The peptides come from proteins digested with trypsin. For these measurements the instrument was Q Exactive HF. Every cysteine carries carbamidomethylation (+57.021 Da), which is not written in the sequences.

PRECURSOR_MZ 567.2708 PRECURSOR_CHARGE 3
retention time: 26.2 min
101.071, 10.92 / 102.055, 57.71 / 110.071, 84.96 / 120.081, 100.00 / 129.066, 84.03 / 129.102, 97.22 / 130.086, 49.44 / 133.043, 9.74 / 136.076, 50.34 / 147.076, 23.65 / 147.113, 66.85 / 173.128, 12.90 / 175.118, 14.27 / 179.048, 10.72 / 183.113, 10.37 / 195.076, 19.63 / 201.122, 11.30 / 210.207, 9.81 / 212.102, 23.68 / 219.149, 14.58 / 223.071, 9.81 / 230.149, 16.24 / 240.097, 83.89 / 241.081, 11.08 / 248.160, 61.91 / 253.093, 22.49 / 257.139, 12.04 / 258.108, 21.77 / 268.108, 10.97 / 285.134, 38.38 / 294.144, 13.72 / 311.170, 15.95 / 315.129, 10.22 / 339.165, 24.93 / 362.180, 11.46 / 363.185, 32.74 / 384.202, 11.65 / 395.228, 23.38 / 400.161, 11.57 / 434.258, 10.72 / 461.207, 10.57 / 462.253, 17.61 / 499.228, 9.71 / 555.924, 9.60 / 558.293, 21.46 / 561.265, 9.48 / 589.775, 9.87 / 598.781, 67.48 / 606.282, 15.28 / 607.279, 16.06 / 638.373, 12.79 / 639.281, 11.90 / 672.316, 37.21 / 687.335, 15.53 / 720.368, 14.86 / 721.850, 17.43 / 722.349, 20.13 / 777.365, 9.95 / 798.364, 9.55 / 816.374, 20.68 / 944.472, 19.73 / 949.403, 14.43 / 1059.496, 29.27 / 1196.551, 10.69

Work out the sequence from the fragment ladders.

The 3+ precursor at m/z 567.2708 corresponds to a neutral mass of 1698.791 Da.

y ions, from the C-terminus, starting at water plus a proton (19.018):
y1 147.113: +128.095 = K
y2 248.160: +101.047 = T
y3 395.228: +147.068 = F
y4 558.293: +163.065 = Y
y5 687.335: +129.042 = E
y6 816.374: +129.039 = E
y7 944.472: +128.098 = K
y8 1059.496: +115.024 = D
y9 1196.551: +137.055 = H
Remainder from the last y ion to MH+: 503.25 = unidentified residues

Putting the steps together: [gap 503.25]HDKEEYFTK. This is not a full sequence.

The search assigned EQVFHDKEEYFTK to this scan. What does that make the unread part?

Gap 503.25 -> EQVF (503.238)
Calculated mass 1698.789 Da; observed 1698.791 Da.

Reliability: confident, 99%
Annotated peaks:
y1+: 147.113
y2+: 248.160
y3+: 395.228
y4+: 558.293
y5+: 687.335
y6+: 816.374
y7+: 944.472
y8+: 1059.496
y9+: 1196.551
y9++: 598.781
y10++: 672.316
y11++: 721.850
b2+: 258.108
y1-H2O+: 129.102
y1-NH3+: 130.086
y2-H2O+: 230.149
y6-H2O+: 798.364
y9-H2O++: 589.775
y12-NH3++: 777.365
b2-H2O+: 240.097
b2-NH3+: 241.081
b3-H2O+: 339.165
a1+: 102.055
precursor-H2O+++: 561.265
int HD: 253.093
int FH-CO: 257.139
int FH: 285.134
int VFH: 384.202
int FHD: 400.161
int VFHD: 499.228
immonium Q: 101.071
immonium H: 110.071
immonium F: 120.081
immonium Y: 136.076
y11++ 13C: 722.349